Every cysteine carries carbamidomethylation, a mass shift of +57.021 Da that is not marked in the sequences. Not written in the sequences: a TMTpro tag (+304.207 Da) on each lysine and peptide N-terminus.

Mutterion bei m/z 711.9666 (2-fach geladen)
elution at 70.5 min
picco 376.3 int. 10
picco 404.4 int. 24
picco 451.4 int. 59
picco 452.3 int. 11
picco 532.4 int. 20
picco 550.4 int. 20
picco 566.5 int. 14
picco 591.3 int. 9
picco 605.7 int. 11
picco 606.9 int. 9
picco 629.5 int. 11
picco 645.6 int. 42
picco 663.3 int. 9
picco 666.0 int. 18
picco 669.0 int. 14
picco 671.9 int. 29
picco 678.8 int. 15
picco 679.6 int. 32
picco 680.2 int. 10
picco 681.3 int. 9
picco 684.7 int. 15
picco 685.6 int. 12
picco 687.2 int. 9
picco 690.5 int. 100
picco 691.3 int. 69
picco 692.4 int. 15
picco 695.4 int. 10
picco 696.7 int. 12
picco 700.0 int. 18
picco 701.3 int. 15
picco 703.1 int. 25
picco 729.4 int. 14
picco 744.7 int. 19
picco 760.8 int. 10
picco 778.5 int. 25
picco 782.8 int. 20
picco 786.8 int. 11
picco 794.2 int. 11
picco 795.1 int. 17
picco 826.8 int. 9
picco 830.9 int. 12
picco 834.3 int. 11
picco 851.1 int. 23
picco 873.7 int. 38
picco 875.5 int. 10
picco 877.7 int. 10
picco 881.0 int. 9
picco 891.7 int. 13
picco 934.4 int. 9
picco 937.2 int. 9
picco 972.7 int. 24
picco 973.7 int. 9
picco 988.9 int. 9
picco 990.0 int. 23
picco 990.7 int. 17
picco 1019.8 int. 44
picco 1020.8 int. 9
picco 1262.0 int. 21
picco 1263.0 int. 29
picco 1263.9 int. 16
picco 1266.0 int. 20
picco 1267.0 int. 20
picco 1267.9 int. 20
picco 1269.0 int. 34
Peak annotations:
ion	m/z
a1	376.3
b1	404.4
y1	451.4
y1 isotope	452.3
b3	532.4
y2	550.4
b4	645.6
y3	679.6
prec-18^2	703.1
b5	744.7
y4	778.5
b6	873.7
y5	891.7
b7	972.7
b7 isotope	973.7
y7	1019.8
y7 isotope	1020.8
Suggested sequence: VGAIVEVK
Est. probability: 0.99
Alternative assignments: none in contention
PTMs: only the fixed ones | Elemental formula: C53[13C]14H117N11[15N]4O17 | Cleavages seen: 6 of 7 | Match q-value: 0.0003 | From protein: AT-rich interactive domain-containing protein 4B (ARID4B, Q4LE39) | Position in protein: 62-69 | Measured neutral mass: 1421.919 Da | Order not fixed by the main ion series: G2-A3

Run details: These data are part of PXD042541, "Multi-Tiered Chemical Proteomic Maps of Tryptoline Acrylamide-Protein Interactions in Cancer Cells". The sample was sourced from Homo sapiens. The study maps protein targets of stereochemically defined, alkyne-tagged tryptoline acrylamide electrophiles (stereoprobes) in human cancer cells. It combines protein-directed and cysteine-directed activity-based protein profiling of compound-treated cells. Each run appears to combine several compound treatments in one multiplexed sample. Conditions of this sample: strain: Ramos; material: cells. Digestion enzyme: trypsin. Spectra were acquired by CID fragmentation. Fragments were measured at unit resolution, so match them within 0.5 m/z.